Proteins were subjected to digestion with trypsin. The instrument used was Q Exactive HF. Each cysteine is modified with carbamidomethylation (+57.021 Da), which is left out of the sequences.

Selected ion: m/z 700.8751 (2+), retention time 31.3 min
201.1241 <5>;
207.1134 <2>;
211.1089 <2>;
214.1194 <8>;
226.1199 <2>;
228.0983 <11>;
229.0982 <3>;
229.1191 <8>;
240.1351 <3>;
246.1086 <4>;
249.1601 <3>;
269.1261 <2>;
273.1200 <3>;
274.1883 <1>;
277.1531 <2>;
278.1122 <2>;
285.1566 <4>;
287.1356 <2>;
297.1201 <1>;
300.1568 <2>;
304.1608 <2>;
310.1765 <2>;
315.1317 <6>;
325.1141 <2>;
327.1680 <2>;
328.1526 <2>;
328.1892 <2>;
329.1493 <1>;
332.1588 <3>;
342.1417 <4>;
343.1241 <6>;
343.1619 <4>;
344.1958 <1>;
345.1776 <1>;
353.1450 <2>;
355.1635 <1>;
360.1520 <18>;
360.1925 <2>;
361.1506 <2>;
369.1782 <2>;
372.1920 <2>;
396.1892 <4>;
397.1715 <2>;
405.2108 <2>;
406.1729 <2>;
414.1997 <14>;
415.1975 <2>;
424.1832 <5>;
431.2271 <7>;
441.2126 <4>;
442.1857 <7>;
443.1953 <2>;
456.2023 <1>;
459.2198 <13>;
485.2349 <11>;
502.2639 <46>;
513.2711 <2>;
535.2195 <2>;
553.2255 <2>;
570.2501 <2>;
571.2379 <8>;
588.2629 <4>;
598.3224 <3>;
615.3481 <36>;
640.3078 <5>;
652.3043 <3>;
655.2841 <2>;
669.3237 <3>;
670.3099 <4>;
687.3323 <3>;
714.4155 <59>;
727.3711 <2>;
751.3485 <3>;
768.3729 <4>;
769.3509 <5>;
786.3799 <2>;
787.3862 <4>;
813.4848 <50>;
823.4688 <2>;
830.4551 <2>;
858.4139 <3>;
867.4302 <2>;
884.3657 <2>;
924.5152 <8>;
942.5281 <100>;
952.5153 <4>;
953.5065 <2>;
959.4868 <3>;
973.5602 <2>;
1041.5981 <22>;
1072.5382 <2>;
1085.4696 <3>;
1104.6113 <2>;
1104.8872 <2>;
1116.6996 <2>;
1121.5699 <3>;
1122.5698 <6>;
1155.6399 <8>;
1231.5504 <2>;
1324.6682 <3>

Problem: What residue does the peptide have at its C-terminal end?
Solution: R (arginine).

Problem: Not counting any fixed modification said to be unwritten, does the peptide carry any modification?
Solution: Negative.

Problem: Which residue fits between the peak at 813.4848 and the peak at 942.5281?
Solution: Gap: 129.0433 | Match: glutamate (E) | Residue mass: 129.0426

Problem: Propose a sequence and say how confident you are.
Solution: SSANVEVVLPTER
Chance of being right: 0.99
Could also be: none

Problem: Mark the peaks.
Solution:
201.12: VE-CO internal
211.11: VE-H2O internal
214.12: NV internal
228.10: b3-H2O
229.12: VE internal
246.11: b3
273.12: SAN internal
285.16: ANV internal
287.14: y2-NH3
304.16: y2
310.18: VEV-H2O internal
328.15: PTE internal
328.19: VEV internal
332.16: a4
342.14: b4-H2O
343.12: b4-NH3
343.16: NVE internal
360.15: b4
405.21: y3
414.20: ANVE internal
431.23: a5
441.21: b5-H2O
459.22: b5
485.23: y4-NH3
502.26: y4
570.25: b6-H2O
571.24: b6-NH3
588.26: b6
598.32: y5-NH3
615.35: y5
669.32: b7-H2O
670.31: b7-NH3
687.33: b7
714.42: y6
813.48: y7
924.52: y8-H2O
942.53: y8
1041.60: y9
1155.64: y10

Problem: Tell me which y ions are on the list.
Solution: y2, y3, y4, y5, y6, y7, y8, y9 and y10.

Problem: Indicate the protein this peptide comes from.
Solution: Apolipophorin isoform X1 (LOC113521068, A0A6J1X726), residues 1532 to 1544.

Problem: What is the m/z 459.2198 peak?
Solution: Identity of m/z 459.2198: b5 - the first 5 residues (SSANV), charge 1+.

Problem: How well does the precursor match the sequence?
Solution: theoretical_mz=700.8726; error=+3.5 ppm.